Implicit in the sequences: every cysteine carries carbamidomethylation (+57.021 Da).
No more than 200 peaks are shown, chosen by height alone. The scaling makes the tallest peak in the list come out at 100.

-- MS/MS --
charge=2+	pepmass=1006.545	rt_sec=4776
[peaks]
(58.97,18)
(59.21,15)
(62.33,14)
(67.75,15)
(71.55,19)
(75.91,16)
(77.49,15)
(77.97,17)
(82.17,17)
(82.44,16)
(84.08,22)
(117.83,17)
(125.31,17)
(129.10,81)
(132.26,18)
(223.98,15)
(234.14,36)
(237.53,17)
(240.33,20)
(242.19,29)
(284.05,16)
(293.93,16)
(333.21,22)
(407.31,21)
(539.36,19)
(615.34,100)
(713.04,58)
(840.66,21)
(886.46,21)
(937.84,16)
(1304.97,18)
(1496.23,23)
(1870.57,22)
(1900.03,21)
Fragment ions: 234.14: y2 +SK; 333.21: y3 +V; 615.34: y6 +PGQ; 242.19: b2 +KI; 539.36: b5 +PSI; 129.10: y1-H2O; 84.08: K-NH3 immonium
Possible identities:
1) KIPSIGLGTWQSEPGQVSK - 0.90
Matched intensity: 37%
Cleavages seen: 5 of 18
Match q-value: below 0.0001
Protein's organism: Cryptococcus neoformans
Stretches of unproven order: K1-I2, P3-I5, G6-E13, P14-Q16, S18-K19

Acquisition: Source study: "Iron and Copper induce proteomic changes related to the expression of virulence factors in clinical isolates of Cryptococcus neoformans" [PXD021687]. Biological source: Cryptococcus neoformans VNI. Experimental condition: strain: clinical isolate 2807 (VNI); material: cytoplasmic protein extract of yeast cells; medium: minimal medium. Proteins were subjected to digestion with trypsin. The experiment used Q Exactive HF as its mass spectrometer.